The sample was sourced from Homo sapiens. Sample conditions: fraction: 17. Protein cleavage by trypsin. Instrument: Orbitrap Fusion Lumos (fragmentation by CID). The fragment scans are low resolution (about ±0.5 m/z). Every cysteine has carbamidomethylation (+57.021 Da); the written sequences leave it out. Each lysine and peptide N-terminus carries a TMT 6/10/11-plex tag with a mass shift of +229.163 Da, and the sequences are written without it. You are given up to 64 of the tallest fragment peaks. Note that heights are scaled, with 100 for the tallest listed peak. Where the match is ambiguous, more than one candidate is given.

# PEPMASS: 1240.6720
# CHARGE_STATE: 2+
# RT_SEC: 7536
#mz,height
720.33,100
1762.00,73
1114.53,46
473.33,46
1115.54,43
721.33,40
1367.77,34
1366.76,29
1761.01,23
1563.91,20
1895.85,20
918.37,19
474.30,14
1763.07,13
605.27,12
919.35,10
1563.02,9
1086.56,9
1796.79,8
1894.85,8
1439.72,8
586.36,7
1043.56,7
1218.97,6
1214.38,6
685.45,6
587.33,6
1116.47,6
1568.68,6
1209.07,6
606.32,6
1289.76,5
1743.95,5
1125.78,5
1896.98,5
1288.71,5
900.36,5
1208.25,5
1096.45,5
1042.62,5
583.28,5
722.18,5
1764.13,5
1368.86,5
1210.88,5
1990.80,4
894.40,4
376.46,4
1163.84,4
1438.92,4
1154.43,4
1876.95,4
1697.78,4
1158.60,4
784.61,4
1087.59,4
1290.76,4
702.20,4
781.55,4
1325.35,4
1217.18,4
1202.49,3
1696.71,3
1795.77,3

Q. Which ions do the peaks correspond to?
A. y2 = 473.33, y3 = 586.36, y4 = 685.45, y5 = 784.61, y7 = 1042.62, y10 = 1366.76, y12 = 1563.02, y14 = 1761.01, b3 = 605.27, b4 = 720.33, b6 = 918.37, b8 = 1114.53, b13 = 1696.71, b14 = 1795.77, b15 = 1894.85, y14-NH3 = 1743.95, b4-H2O = 702.20, b6-H2O = 900.36, b8-H2O = 1096.45, b15-H2O = 1876.95, a8 = 1086.56, y2 13C = 474.30, b3 13C = 606.32, b4 13C = 721.33, b6 13C = 919.35, b13 13C = 1697.78

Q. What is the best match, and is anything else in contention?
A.
1) DMEDPTPVPNIEEVVLPK	0.99

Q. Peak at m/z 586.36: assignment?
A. The ion observed at m/z 586.36 is y3. It represents the last 3 residues (LPK), charge 1+.

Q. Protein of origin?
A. SWI/SNF complex subunit SMARCC1 (SMARCC1, Q92922), residues 370 to 387.

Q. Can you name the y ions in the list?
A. y2, y3, y4, y5, y7, y10, y12 and y14.

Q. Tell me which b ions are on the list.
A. b3, b4, b6, b8, b13, b14 and b15.